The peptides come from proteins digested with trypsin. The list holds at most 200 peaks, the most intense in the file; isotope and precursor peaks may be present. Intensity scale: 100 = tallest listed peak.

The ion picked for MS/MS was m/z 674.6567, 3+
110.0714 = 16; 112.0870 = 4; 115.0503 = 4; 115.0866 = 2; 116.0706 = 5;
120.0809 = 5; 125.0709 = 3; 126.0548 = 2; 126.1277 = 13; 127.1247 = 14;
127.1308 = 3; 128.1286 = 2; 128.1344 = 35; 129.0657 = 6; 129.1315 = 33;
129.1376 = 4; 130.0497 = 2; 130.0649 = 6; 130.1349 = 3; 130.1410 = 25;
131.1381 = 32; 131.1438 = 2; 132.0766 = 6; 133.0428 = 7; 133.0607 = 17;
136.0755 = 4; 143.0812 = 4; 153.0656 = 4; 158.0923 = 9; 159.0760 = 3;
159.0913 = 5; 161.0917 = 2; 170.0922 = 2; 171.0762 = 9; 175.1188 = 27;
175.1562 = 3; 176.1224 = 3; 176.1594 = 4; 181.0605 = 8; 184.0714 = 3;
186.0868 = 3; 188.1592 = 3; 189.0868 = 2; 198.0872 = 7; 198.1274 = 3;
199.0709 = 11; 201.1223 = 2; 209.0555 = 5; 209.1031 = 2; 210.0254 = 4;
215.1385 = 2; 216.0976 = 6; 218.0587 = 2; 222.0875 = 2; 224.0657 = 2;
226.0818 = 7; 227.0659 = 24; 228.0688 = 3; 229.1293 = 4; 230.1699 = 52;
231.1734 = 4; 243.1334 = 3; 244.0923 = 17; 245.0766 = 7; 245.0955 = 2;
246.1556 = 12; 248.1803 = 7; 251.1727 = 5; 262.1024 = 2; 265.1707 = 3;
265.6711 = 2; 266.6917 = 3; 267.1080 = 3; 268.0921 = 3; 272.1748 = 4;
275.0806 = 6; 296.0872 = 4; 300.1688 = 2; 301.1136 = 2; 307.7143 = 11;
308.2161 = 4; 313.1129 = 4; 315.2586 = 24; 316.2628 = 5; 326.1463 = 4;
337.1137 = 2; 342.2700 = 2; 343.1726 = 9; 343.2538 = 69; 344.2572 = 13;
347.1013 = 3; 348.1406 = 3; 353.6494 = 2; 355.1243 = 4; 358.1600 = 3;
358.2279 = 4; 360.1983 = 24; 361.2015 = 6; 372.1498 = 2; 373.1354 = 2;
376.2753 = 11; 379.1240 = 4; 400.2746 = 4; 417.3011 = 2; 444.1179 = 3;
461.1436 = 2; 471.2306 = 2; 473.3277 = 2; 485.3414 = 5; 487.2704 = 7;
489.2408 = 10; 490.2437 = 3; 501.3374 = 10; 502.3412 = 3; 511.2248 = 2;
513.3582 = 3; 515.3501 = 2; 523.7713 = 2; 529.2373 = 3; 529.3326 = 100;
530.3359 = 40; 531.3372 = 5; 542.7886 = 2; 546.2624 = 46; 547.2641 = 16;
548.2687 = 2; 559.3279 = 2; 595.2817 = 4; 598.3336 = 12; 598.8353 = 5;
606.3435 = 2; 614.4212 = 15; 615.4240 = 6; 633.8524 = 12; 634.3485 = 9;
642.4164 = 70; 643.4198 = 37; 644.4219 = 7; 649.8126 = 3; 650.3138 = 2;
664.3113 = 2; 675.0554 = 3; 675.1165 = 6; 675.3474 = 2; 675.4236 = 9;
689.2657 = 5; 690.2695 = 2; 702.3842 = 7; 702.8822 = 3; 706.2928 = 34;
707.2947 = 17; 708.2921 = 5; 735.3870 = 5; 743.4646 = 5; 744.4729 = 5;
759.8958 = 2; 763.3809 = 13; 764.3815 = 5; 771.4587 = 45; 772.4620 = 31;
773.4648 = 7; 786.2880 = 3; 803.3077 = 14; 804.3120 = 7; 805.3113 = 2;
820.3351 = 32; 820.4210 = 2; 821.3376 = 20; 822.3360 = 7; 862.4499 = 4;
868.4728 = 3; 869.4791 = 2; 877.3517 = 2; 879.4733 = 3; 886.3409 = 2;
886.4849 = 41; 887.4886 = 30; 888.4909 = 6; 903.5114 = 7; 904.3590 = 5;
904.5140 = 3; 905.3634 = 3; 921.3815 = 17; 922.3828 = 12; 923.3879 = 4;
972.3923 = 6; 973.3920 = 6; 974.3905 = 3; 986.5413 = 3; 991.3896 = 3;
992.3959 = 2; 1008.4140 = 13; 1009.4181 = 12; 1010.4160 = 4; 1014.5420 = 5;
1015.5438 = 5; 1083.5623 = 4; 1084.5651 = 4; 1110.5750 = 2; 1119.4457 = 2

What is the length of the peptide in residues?
Number of residues: 15.

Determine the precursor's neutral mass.
First m/z − 1.00728, then × 3: 2020.948 Da.

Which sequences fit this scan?
(tmt)-IWIEDQSTNC(cam)GENAR
Assignment confidence: firm, 99%
Alternatives: n/a

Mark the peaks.
- Imm-R-NH3, 112.0870
- reporter, 126.1277
- reporter, 127.1247
- reporter, 127.1308
- reporter, 128.1286
- reporter, 128.1344
- reporter, 129.1315
- reporter, 129.1376
- reporter, 130.1349
- reporter, 130.1410
- reporter, 131.1381
- reporter, 131.1438
- Imm-C(cam), 133.0428
- y1-NH3, 158.0923
- Imm-W, 159.0913
- internal ST-CO, 161.0917
- internal ST-H2O, 171.0762
- y1, 175.1188
- y1+i, 176.1224
- internal NA, 186.0868
- internal ST, 189.0868
- internal QS-H2O, 198.0872
- internal IE-CO, 215.1385
- internal QS, 216.0976
- internal C(cam)G, 218.0587
- internal ED-H2O, 227.0659
- internal ED-H2O+i, 228.0688
- y2-NH3, 229.1293
- intact tag, 230.1699
- intact tag+i, 231.1734
- internal IE, 243.1334
- internal DQ, 244.0923
- internal ED, 245.0766
- internal DQ+i, 245.0955
- y2, 246.1556
- internal WI-CO, 272.1748
- internal NC(cam), 275.0806
- internal WI, 300.1688
- internal GEN, 301.1136
- a1, 315.2586
- a1+i, 316.2628
- y3-NH3, 343.1726
- b1, 343.2538
- b1+i, 344.2572
- internal C(cam)GE, 347.1013
- y6²⁺, 353.6494
- internal EDQ-H2O, 355.1243
- internal IED, 358.1600
- y3, 360.1983
- y3+i, 361.2015
- internal GENA, 372.1498
- internal EDQ, 373.1354
- internal NC(cam)GE, 461.1436
- y4-H2O, 471.2306
- y4, 489.2408
- y4+i, 490.2437
- a2, 501.3374
- a2+i, 502.3412
- y5-NH3, 529.2373
- b2, 529.3326
- b2+i, 530.3359
- b2+2i, 531.3372
- y5, 546.2624
- y5+i, 547.2641
- y5+2i, 548.2687
- a3, 614.4212
- a3+i, 615.4240
- b3, 642.4164
- b3+i, 643.4198
- b3+2i, 644.4219
- y6-NH3, 689.2657
- y6-NH3+i, 690.2695
- y6, 706.2928
- y6+i, 707.2947
- y6+2i, 708.2921
- a4, 743.4646
- a4+i, 744.4729
- b4, 771.4587
- b4+i, 772.4620
- b4+2i, 773.4648
- y7-NH3, 803.3077
- y7-NH3+i, 804.3120
- y7-NH3+2i, 805.3113
- y7, 820.3351
- y7+i, 821.3376
- y7+2i, 822.3360
- b5-H2O, 868.4728
- b5-H2O+i, 869.4791
- b5, 886.4849
- b5+i, 887.4886
- b5+2i, 888.4909
- y8-NH3, 904.3590
- y8-NH3+i, 905.3634
- y8, 921.3815
- y8+i, 922.3828
- y8+2i, 923.3879
- y9-NH3, 991.3896
- y9-NH3+i, 992.3959
- y9, 1008.4140
- y9+i, 1009.4181
- y9+2i, 1010.4160
- b6, 1014.5420
- b6+i, 1015.5438
- b7-H2O, 1083.5623
- b7-H2O+i, 1084.5651
- y10-NH3, 1119.4457

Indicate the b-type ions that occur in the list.
b1, b2, b3, b4, b5 and b6.

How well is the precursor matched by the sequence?
Since the calculated m/z is 674.6565, the error works out to +0.4 ppm.

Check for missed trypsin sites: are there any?
No.